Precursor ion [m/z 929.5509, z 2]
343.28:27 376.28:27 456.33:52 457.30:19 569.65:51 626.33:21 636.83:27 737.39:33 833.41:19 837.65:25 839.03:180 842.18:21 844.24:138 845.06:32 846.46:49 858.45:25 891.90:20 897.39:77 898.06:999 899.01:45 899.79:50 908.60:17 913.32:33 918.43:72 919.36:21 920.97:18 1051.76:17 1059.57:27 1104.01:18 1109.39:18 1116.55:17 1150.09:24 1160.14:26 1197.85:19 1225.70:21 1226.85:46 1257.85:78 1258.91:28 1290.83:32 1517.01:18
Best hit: (+229.16)-LLIGGGM(+15.99)AYTFLK(+229.16)
Probability correct: 0.90
Theoretical neutral mass: 1857.0840 Da; Precursor error: +1.8 ppm; Protein match: Phosphoglycerate kinase (PGK, A0SNX2); Residues: 217-229; Observed mass: 1857.087 Da
Ions assigned: {"376.28": "y1", "737.39": "y4", "343.28": "b1", "456.33": "b2", "569.65": "b3", "626.33": "b4", "457.30": "b2 13C"}

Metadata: In terms of species, the sample is from Paratrimastix pyriformis. Recorded for this sample: material: cells; tmt channels: differential centrifugation subcellular fractions (LOPIT). enzyme=trypsin. Instrument: Orbitrap Fusion, CID. Low-resolution MS/MS; allow 0.5 m/z on fragment masses.